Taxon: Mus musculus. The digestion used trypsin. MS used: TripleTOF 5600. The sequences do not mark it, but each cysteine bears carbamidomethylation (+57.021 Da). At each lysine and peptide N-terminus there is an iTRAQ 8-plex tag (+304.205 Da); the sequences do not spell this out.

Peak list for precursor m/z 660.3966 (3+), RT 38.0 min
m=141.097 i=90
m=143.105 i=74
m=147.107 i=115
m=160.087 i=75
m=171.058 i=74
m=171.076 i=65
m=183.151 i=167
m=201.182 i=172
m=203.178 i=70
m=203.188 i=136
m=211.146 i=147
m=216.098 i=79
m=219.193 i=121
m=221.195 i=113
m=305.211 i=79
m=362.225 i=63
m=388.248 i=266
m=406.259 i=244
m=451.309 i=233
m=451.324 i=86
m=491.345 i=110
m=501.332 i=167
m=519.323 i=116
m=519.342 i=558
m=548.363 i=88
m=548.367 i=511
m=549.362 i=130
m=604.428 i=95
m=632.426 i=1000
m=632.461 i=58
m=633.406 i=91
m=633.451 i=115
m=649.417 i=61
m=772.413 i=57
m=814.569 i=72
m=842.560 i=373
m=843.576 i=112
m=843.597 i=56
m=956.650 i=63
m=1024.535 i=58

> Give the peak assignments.
y2 = 548.367, y3 = 649.417, y6 = 1024.535, b1 = 406.259, b2 = 519.342, b3 = 632.426, b5 = 842.560, b2-H2O = 501.332, a2 = 491.345, a3 = 604.428, a5 = 814.569, int(SQ) = 216.098, intact tag = 305.211

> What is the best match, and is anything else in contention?
TIIPLISQCTPK - 0.99

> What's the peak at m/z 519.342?
Peak m/z 519.342 -> b2: the first 2 residues (TI), charge 1+.